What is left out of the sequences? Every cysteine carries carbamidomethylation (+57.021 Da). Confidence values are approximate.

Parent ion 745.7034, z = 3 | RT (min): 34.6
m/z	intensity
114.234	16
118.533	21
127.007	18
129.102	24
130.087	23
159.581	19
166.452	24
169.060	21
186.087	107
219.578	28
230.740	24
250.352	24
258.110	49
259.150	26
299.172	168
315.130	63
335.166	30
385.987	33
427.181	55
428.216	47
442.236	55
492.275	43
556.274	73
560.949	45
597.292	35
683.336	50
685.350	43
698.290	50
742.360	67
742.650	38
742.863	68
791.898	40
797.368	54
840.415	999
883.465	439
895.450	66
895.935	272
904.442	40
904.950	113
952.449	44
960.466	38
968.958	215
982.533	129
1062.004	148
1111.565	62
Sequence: IGQEQPVDDAAEVPQREPEK, probability 0.90
Elemental formula: C94H151N27O36; Theoretical neutral mass: 2234.0815 Da; Bonds covered: 8 of 19; Source protein: Protein OS-9 (OS9, Q13438); Residues: 383-402; Taxon: Homo sapiens; Measured neutral mass: 2234.088 Da; Order taken from the database: I1-Q3, D8-A11, P14-K20
Ion assignments:
129.102 y1-H2O
130.087 y1-NH3
186.087 GQ internal
258.110 QE internal
299.172 b3
315.130 GQE internal
427.181 PVDD internal
428.216 b4
442.236 y7^2
556.274 b5
742.360 y13^2
742.863 y13^2 13C
791.898 y14^2
840.415 y15^2
883.465 y7
895.450 y16-H2O^2
895.935 y16-NH3^2
904.442 y16^2
960.466 y17-NH3^2
968.958 y17^2
982.533 y8
1111.565 y9

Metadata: Sample organism: Homo sapiens. The fragmentation method was HCD.